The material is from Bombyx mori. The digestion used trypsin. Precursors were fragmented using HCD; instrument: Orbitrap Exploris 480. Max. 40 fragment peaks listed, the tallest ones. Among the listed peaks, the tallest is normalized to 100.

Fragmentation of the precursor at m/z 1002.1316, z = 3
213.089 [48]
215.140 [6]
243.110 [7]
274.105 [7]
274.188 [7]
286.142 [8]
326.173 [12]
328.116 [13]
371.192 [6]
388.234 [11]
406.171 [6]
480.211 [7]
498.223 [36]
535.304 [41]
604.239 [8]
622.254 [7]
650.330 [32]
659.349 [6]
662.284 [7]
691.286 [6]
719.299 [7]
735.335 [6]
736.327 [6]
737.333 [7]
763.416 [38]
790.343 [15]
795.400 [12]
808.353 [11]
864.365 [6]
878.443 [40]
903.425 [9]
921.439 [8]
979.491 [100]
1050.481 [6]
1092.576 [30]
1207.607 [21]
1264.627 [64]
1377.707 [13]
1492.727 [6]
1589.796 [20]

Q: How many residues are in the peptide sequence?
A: Its length is 28 residues.

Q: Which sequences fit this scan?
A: SVSADGYGAIEYSDPDLGDITDLDFNVR
Certainty: very high, 99%

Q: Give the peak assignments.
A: 213.089 [internal-DP] | 215.140 [internal-IT] | 274.105 [internal-SAD] | 274.188 [y2] | 286.142 [internal-DLG] | 326.173 [internal-PDL] | 328.116 [internal-DPD] | 388.234 [y3] | 498.223 [internal-PDLGD] | 535.304 [y4] | 650.330 [y5] | 662.284 [b7-18] | 719.299 [b8-18] | 763.416 [y6] | 790.343 [b9-18] | 795.400 [y14(2+)] | 808.353 [b9] | 878.443 [y7] | 903.425 [b10-18] | 921.439 [b10] | 979.491 [y8] | 1050.481 [b11] | 1092.576 [y9] | 1207.607 [y10] | 1264.627 [y11] | 1377.707 [y12] | 1492.727 [y13] | 1589.796 [y14]

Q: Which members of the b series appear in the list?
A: b9, b10 and b11.